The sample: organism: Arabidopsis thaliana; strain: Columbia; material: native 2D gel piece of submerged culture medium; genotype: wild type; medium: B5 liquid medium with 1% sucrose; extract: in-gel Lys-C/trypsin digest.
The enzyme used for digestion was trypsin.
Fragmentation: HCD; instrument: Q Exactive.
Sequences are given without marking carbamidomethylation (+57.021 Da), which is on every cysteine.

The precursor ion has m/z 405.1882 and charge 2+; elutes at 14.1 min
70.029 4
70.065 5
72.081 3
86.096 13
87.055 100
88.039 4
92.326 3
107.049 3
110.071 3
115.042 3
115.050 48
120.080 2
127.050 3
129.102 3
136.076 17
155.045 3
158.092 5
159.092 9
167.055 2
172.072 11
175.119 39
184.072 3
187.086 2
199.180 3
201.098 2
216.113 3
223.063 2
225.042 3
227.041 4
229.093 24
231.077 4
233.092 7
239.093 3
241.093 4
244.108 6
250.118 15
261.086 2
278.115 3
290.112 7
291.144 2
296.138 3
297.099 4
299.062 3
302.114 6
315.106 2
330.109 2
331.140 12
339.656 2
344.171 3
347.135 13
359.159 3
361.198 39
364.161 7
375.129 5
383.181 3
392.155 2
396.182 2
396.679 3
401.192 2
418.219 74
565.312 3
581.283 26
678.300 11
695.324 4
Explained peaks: 175.12 = y1, 361.20 = y2, 418.22 = y3, 581.28 = y4, 291.14 = y4 2+, 695.32 = y5, 115.05 = b2, 229.09 = b3, 392.16 = b4, 158.09 = y1-NH3, 344.17 = y2-NH3, 401.19 = y3-NH3, 678.30 = y5-NH3, 339.66 = y5-NH3 2+, 375.13 = b4-NH3, 87.06 = a2, 201.10 = a3, 364.16 = a4, 396.18 = parent-H2O 2+, 396.68 = parent-NH3 2+, 172.07 = int GN, 216.11 = int GW-CO, 244.11 = int GW, 250.12 = int NY-CO, 278.12 = int NY, 136.08 = Y immonium, 159.09 = W immonium
Top hit: GGNYGWR
Estimated confidence: firm, 99%
Modified residues: none
Monoisotopic mass: 808.3616 Da
Bond coverage: 5 of 6
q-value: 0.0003
Measured neutral mass: 808.362 Da
Order not shown by the fragments: none